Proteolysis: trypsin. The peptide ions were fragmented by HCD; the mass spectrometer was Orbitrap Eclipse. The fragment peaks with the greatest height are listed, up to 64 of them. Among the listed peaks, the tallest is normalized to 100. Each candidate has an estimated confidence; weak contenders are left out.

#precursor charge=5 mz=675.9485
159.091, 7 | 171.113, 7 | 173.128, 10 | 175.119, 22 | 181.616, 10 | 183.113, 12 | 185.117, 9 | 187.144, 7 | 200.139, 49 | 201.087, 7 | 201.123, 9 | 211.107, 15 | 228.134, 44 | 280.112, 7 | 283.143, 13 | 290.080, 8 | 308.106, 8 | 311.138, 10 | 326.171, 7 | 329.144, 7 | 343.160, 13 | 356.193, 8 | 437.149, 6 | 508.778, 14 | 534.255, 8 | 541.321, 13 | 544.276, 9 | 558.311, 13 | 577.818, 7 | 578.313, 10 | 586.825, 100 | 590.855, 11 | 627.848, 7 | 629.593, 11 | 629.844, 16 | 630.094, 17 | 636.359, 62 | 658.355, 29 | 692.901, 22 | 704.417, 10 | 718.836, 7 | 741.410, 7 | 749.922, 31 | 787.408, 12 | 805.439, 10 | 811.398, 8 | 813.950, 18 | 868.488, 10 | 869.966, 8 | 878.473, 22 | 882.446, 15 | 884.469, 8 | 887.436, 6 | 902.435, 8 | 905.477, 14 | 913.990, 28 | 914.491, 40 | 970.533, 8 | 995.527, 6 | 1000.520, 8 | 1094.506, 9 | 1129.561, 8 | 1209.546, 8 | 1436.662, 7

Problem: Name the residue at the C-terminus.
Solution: Arginine, i.e. R.

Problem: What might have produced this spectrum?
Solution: NLDPQRYIEC[+57.0215]FIAEQNLVGVAVGAAC[+57.0215]RRR 99%

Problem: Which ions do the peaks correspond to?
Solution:
- y11++, 586.83
- y12++, 636.36
- a2, 200.14
- b2, 228.13
- y17++ isotope, 914.49
- y14++, 749.92
- y17++, 913.99
- y1, 175.12
- y16++, 878.47
- y13++, 692.90
- y15++, 813.95
- b2-NH3, 211.11
- y17-NH3++, 905.48
- y9++, 508.78
- b3, 343.16
- y10++, 558.31
- PQRYIE internal, 787.41
- y15-NH3++, 805.44
- y11-NH3++, 578.31
- AC[+57.0215]RR internal, 544.28
- y16-NH3++, 869.97
- b9, 1129.56
- EC[+57.0215] internal, 290.08
- b8, 1000.52
- QNL internal, 356.19
- y18++, 970.53
- C[+57.0215]F internal, 308.11
- C[+57.0215]F-CO internal, 280.11
- VA internal, 171.11
- y12-NH3++, 627.85
- b11, 1436.66
- b11++, 718.84
- AEQ internal, 329.14
- LDP internal, 326.17
- AE internal, 201.09
- y14-NH3++, 741.41
- b7, 887.44
- EC[+57.0215]F internal, 437.15

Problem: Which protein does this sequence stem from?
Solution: transketolase (Tkt, Q9VHN7), residues 357 to 385.

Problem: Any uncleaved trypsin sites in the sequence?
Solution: Uncut after R6, R27 and R28; total 3.

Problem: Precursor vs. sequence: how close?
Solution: The calculated m/z comes out at 675.9490, for an error of -0.8 ppm.

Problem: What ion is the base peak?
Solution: Ion y11++ is the peak at m/z 586.825: the last 11 residues (GVAVGAACRRR), charge 2+.